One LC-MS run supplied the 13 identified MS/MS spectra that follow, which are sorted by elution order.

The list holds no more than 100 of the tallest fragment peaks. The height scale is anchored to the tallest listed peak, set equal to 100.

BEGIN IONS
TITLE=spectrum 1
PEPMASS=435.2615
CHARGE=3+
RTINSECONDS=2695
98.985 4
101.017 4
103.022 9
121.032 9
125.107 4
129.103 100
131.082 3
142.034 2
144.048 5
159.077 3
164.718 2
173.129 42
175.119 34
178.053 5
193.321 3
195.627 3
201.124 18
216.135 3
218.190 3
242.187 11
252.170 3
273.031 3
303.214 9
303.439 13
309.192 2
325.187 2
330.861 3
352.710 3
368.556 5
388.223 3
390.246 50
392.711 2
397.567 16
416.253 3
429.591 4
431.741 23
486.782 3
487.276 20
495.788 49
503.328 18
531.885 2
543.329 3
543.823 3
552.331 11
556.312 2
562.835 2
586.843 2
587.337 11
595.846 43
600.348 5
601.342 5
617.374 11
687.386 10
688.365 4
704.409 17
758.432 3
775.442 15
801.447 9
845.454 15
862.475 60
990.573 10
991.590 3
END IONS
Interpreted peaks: 175.12 = y1 +R, 303.21 = y2 +K, 390.25 = y3 +S, 195.63 = y3 2+, 503.33 = y4 +L, 252.17 = y4 2+, 617.37 = y5 +N, 309.19 = y5 2+, 704.41 = y6 +S, 352.71 = y6 2+, 775.44 = y7 +A, 388.22 = y7 2+, 862.48 = y8 +S, 431.74 = y8 2+, 990.57 = y9 +K, 495.79 = y9 2+, 330.86 = y9 3+, 552.33 = y10 2+ +L, 368.56 = y10 3+, 595.85 = y11 2+ +S, 397.57 = y11 3+, 201.12 = b2 +LS, 801.45 = b8, 600.35 = y5-NH3, 687.39 = y6-NH3, 845.45 = y8-NH3, 486.78 = y9-H2O 2+, 487.28 = y9-NH3 2+, 543.33 = y10-H2O 2+, 543.82 = y10-NH3 2+, 586.84 = y11-H2O 2+, 587.34 = y11-NH3 2+, 392.71 = b8-NH3 2+, 173.13 = a2, 429.59 = p-NH3 3+, 131.08 = int(SA-CO), 159.08 = int(SA), 216.14 = int(KS), 242.19 = int(LK), 416.25 = int(SLKS)
Best hit: LSLKSASNLSKR [high]

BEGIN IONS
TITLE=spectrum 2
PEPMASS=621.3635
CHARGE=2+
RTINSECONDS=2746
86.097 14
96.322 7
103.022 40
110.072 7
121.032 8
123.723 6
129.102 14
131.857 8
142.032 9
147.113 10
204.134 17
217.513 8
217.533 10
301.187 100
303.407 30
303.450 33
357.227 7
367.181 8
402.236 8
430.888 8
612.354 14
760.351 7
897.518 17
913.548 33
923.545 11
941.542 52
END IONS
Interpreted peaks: 147.11 = y1 +K, 204.13 = y2 +G, 301.19 = y3 +P, 402.24 = y4 +T, 357.23 = b3 +SIR, 941.54 = b9, 129.10 = y1-H2O, 913.55 = a9, 612.35 = p-H2O 2+, 86.10 = immonium L/I
Best hit: SIRPTATLTPGK [fairly high]

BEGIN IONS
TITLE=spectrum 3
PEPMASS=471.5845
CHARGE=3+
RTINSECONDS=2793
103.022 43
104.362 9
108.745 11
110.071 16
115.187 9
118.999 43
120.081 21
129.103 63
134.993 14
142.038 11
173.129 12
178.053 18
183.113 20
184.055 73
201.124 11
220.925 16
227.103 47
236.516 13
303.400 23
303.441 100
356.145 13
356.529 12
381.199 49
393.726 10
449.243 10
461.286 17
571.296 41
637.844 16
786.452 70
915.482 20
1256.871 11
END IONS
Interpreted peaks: 461.29 = y4, 786.45 = y7 +PEV, 393.73 = y7 2+, 915.48 = y8 +E, 571.30 = y10 2+ +PE, 381.20 = y10 3+, 201.12 = b2 +LS, 449.24 = y8-H2O 2+, 183.11 = b2-H2O, 173.13 = a2, 356.15 = int(PEE)
Best hit: LSAPEEPEVTKGR [fairly high]

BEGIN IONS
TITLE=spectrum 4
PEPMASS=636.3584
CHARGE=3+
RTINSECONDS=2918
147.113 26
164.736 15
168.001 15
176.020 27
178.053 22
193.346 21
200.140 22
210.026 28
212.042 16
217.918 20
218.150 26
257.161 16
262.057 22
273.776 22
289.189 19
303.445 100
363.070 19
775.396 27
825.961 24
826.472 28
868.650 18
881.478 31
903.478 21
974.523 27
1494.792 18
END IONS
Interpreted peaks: 147.11 = y1 +K, 218.15 = y2 +A, 289.19 = y3 +A, 775.40 = y7, 903.48 = y8 +K, 974.52 = y9 +A, 825.96 = y15 2+, 257.16 = b2 +KQ, 200.14 = y2-H2O, 881.48 = y16-NH3 2+
Best hit: KQELIALHAKEDEIAAK [fairly high]

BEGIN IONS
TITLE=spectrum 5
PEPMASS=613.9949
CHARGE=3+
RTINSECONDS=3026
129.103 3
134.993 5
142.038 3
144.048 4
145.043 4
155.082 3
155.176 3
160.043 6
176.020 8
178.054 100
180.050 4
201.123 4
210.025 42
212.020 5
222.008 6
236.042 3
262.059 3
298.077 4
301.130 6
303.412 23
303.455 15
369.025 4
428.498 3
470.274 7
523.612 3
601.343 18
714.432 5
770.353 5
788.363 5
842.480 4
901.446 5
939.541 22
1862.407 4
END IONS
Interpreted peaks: 601.34 = y6, 714.43 = y7 +I, 842.48 = y9 +GA, 939.54 = y10 +P, 470.27 = y10 2+, 301.13 = b2 +YH, 788.36 = b7, 901.45 = b8 +L, 770.35 = b7-H2O
Best hit: YHETGSILPGAIGGSKPR [fairly high]

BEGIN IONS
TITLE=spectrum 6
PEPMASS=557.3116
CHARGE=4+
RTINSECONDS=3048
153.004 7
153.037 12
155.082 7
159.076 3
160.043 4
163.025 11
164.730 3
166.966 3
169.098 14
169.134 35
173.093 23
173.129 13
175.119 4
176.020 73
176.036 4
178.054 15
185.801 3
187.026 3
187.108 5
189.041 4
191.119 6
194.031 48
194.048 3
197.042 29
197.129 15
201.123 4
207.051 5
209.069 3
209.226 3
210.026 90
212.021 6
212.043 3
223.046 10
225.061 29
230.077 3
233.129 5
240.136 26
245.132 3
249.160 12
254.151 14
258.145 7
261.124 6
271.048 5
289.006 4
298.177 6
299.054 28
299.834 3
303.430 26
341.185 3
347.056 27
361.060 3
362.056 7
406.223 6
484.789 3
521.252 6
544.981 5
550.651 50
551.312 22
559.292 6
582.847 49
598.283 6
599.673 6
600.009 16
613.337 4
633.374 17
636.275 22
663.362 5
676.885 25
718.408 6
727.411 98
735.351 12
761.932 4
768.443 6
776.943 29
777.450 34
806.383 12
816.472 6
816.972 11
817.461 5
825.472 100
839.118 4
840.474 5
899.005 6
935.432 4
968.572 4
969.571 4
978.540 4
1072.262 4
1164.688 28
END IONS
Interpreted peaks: 613.34 = y7, 840.47 = y9 +AR, 968.57 = y10 +K, 484.79 = y10 2+, 1164.69 = y12 +PV, 582.85 = y12 2+, 633.37 = y13 2+ +T, 676.89 = y14 2+ +S, 727.41 = y15 2+ +T, 776.94 = y16 2+ +V, 825.47 = y17 2+ +P, 550.65 = y17 3+, 899.01 = y18 2+ +F, 599.67 = y18 3+, 173.09 = b2 +AT, 187.11 = y2-NH3, 718.41 = y15-H2O 2+, 816.47 = y17-H2O 2+, 155.08 = b2-H2O, 254.15 = b3-H2O, 341.19 = b4-H2O, 559.29 = b6-H2O, 240.14 = int(VSA-H2O), 258.15 = int(VSA), 298.18 = int(PVT), 777.45 = y16 2+ M+1, 816.97 = y17-H2O 2+ M+1, 969.57 = y10 M+1
Best hit: ATVSAFPVTSTPVKARGPPASGK [high]

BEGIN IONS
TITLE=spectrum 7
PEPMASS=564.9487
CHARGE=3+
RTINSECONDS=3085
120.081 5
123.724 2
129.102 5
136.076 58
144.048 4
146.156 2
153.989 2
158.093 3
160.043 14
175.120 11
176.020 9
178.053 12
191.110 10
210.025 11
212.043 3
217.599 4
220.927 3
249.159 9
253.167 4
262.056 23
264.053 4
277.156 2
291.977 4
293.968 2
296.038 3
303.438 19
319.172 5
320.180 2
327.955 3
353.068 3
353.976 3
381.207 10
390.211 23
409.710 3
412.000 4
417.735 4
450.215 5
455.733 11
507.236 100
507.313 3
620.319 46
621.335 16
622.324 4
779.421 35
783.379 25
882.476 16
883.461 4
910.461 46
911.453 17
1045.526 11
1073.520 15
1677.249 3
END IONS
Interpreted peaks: 175.12 = y1 +R, 319.17 = y3 +SG, 450.22 = y4 +M, 507.24 = y5 +G, 620.32 = y6 +L, 783.38 = y7 +Y, 779.42 = b7, 390.21 = b7 2+, 910.46 = b8 +M, 455.73 = b8 2+, 1073.52 = b9 +Y, 622.32 = b11 2+ +LG, 158.09 = y1-NH3, 253.17 = b2-NH3, 381.21 = b7-H2O 2+, 1045.53 = a9, 249.16 = int(YL-CO), 277.16 = int(YL), 136.08 = immonium Y
Best hit: LRHVDTGMYLGMSGR [high]

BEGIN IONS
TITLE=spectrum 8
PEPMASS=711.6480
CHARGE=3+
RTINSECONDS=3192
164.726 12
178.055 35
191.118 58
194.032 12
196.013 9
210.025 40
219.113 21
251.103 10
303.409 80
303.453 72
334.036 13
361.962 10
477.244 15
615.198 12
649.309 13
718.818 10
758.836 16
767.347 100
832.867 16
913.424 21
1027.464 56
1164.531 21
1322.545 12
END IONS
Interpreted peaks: 649.31 = y6, 913.42 = y8 +TY, 1027.46 = y9 +N, 1164.53 = y10 +H, 718.82 = y13 2+ +NSA, 767.35 = y14 2+ +P, 832.87 = y15 2+ +M, 219.11 = b2 +FA, 758.84 = y14-NH3 2+, 191.12 = a2, 251.10 = int(YS)
Best hit: FAYSMPNSAHNTYMGASQR [fairly high]

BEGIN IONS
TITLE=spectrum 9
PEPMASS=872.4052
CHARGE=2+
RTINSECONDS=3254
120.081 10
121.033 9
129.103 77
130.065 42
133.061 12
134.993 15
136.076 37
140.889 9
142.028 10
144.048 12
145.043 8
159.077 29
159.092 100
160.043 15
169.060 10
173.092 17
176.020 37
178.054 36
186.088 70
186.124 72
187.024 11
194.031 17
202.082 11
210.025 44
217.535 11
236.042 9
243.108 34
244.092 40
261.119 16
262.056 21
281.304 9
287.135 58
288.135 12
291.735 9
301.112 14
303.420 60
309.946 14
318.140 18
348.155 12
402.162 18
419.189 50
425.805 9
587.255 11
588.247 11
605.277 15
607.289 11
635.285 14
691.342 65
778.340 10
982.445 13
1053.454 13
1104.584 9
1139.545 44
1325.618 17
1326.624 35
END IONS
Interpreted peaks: 133.06 = y1 +N, 261.12 = y2 +Q, 318.14 = y3 +G, 419.19 = y4 +T, 1053.45 = y9, 159.08 = b2 +SA, 691.34 = b7, 1139.55 = b11, 1325.62 = b12 +W, 243.11 = y2-H2O, 244.09 = y2-NH3, 301.11 = y3-NH3, 402.16 = y4-NH3, 587.26 = y5-H2O, 588.25 = y5-NH3, 287.14 = int(TGQ), 348.16 = int(PSY), 635.29 = int(PTSYW), 136.08 = immonium Y, 159.09 = immonium W
Best hit: SAGKPSYPTSYWTGQN [fairly high]

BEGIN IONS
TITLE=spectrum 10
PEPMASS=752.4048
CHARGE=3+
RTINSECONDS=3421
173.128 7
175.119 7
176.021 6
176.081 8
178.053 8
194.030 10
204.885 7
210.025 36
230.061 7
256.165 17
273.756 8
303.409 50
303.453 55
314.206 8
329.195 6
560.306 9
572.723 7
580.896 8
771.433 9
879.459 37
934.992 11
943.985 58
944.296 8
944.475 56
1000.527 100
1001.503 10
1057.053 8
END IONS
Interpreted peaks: 175.12 = y1 +R, 560.31 = y5, 771.43 = y14 2+, 879.46 = y16 2+ +SE, 943.99 = y17 2+ +E, 1000.53 = y18 2+ +L, 1057.05 = y19 2+ +I, 256.17 = b3 +AAI, 934.99 = y17-H2O 2+
Best hit: AAILESEGVREAEINIAEGKR [fairly high]

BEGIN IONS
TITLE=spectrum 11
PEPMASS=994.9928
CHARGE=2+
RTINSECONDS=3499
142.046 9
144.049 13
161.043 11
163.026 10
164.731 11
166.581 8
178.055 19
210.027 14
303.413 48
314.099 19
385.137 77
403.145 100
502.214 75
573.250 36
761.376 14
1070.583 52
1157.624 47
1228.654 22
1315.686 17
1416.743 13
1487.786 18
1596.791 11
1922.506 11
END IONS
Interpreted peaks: 761.38 = y8, 1070.58 = y11 +PVI, 1157.62 = y12 +S, 1228.65 = y13 +A, 1315.69 = y14 +S, 1416.74 = y15 +T, 1487.79 = y16 +A, 403.15 = b4, 502.21 = b5 +V, 573.25 = b6 +A, 314.10 = b3-H2O, 385.14 = b4-H2O
Best hit: (ac)-SDSAVATSASPVIAQAASGEK [fairly high]

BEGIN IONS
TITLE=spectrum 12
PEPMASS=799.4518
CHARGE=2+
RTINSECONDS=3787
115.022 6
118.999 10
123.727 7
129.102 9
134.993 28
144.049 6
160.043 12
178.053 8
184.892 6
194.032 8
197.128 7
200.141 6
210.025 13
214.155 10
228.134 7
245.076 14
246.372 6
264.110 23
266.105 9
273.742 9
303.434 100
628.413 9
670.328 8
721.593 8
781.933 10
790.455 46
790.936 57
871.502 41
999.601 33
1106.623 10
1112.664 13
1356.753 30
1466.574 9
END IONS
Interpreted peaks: 628.41 = y5, 871.50 = y7 +NE, 999.60 = y8 +K, 1112.66 = y9 +L, 1356.75 = y11 +DE, 214.16 = a2, 790.46 = p-H2O 2+, 790.94 = p-NH3 2+, 200.14 = int(LN-CO), 228.13 = int(LN), 245.08 = int(DE)
Best hit: QLDELKNELLNLR [fairly high]

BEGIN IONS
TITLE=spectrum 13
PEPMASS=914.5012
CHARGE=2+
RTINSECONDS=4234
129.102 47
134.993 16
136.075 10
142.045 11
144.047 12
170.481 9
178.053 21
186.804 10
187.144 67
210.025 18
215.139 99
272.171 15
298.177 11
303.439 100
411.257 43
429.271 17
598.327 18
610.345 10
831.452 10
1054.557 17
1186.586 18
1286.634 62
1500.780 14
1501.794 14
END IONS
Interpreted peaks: 598.33 = y5, 1054.56 = y9, 1286.63 = y11 +TM, 1500.78 = y13 +TI, 215.14 = b2 +TL, 429.27 = b4 +IT, 129.10 = y1-H2O, 411.26 = b4-H2O, 187.14 = a2, 1501.79 = y13 M+1
Best hit: TLITITMDDLLNSHLK [fairly high]

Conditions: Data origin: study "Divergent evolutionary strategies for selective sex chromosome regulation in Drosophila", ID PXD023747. Biological source: Drosophila virilis. The study asks how the dosage compensation complex selects X-chromosome binding sites in Drosophila virilis compared with D. melanogaster. FLAG-tagged virilis MSL2 was affinity-purified and its interacting proteins identified by label-free mass spectrometry against FLAG-only control pull-downs, with 4 biological replicates each. FLAG pull-down; on-bead trypsin digestion, reduction, alkylation, desalting; Ultimate 3000 nanoLC, 15 cm ReproSil C18-AQ column, 50-min acetonitrile gradient; Q Exactive HF, data-dependent top-10 acquisition, label-free. Experimental condition: treatment: FLAG pull-down of MSL2vir-FLAG; extract: anti-FLAG affinity purification, on-bead tryptic digest. The protein sample was treated with trypsin for digestion. How were the spectra acquired? On Q Exactive HF, using HCD.